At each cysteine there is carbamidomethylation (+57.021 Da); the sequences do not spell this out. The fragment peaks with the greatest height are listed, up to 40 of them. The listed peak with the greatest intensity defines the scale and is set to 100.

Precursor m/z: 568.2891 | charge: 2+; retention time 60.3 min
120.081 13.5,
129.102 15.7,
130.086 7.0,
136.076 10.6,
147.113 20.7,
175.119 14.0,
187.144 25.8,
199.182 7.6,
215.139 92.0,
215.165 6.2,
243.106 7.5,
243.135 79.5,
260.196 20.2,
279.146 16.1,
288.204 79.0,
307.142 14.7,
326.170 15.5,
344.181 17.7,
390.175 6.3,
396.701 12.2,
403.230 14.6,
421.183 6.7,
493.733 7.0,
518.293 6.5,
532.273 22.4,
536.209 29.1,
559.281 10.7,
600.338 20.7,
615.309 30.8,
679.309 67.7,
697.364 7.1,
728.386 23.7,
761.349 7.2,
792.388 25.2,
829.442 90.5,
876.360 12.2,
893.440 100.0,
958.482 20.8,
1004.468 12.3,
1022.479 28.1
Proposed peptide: LETLM[Oxidation]EDLR
Conf.: 0.99
Modified residues: oxidation on M5
Matched intensity: 72%
Bond coverage: 8 of 8
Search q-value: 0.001
Protein: Staphylococcal nuclease domain-containing protein 1 (RvY_09176-1, A0A1D1VD12)
Location: 707-715
Precursor neutral mass: 1134.564 Da
Order taken from the database: none
Assignments: 893.440 [y7] | 215.139 [a2] | 829.442 [y7-CH4SO] | 243.135 [b2] | 288.204 [y2] | 679.309 [y5] | 615.309 [y5-CH4SO] | 1022.479 [y8] | 792.388 [y6] | 532.273 [y4] | 958.482 [y8-CH4SO] | 344.181 [b3] | 326.170 [b3-H2O] | 403.230 [y3] | 175.119 [y1] | 1004.468 [y8-H2O] | 396.701 [y6²⁺] | 559.281 [precursor-H2O²⁺]

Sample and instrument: The study's record names Ramazzottius varieornatus and Hypsibius exemplaris. Storage cells from 100 starved adults per replicate isolated in HBSS, filtered (35 µm), processed with iST kit (lysis, trypsin digestion); nanoLC C18 120 min gradient, Orbitrap Exploris 480 with FAIMS (CV -45/-60), DDA HCD. Recorded for this sample: material: storage cells; treatment: starved 48 h. Digestion enzyme: trypsin. Setup: Orbitrap Exploris 480, HCD.